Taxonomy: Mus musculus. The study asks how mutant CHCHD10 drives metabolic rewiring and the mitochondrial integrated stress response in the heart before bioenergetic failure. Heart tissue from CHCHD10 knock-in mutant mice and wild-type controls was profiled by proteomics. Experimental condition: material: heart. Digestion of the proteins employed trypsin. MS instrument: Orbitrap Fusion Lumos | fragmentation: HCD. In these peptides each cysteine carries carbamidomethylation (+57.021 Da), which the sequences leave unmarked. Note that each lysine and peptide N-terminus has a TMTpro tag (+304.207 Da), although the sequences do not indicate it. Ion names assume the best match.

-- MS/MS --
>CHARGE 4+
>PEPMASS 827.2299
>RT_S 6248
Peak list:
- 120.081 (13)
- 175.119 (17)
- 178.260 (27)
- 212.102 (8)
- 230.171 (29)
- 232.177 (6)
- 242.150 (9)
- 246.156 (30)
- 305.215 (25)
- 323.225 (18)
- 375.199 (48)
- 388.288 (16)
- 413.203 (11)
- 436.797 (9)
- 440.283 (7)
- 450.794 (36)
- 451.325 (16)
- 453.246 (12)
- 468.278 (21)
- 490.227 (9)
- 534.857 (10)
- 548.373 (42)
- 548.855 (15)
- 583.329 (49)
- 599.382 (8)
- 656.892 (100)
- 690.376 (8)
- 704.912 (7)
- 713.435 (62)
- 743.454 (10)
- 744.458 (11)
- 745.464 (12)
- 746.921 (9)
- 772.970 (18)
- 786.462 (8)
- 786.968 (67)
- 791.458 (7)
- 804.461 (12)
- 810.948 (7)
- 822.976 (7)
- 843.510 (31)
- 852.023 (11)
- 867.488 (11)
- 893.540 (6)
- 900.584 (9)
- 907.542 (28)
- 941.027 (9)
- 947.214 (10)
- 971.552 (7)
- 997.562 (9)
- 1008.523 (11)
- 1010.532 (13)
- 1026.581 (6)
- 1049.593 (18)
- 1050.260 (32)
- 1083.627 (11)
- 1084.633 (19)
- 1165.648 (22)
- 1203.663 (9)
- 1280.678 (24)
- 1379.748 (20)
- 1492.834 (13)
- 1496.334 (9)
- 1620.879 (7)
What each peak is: 120.08 (Imm-F); 175.12 (y_1); 242.15 (LQ internal); 246.16 (y_2); 305.22 (cleaved tag); 375.20 (y_3); 413.20 (PVTD internal); 440.28 (a_1); 450.79 (b_2++); 468.28 (b_1); 490.23 (y_4); 548.86 (b_4++); 583.33 (y_8++); 599.38 (b_5++); 656.89 (b_6++); 690.38 (y_10++); 713.44 (b_7++); 746.92 (y_11++); 786.97 (b_8++); 810.95 (y_12++); 822.98 (prec-NH3++++); 843.51 (b_9++); 867.49 (y_13++); 900.58 (b_2); 907.54 (b_10++); 941.03 (y_14++); 997.56 (y_15++); 1165.65 (y_8); 1203.66 (y_19++); 1280.68 (y_9); 1379.75 (y_10); 1492.83 (y_11); 1620.88 (y_12)
Proposed peptide: YKPVTDLFLQLVDSGKVDEAR, probability 99%
Modifications: only the fixed ones
Monoisotopic mass: 3304.8853 Da
Precursor mass error: +1.6 ppm
Matched intensity: 64%
Bond coverage: 16 of 20
Source protein: Leucine-rich PPR motif-containing protein, mitochondrial (Lrpprc, Q6PB66)
Position in protein: 1249-1269
Species: Mus musculus
Precursor neutral mass: 3304.890 Da
Cleavage: one end was not made by the enzyme
Residues the ladder does not order: P3-V4, S14-V17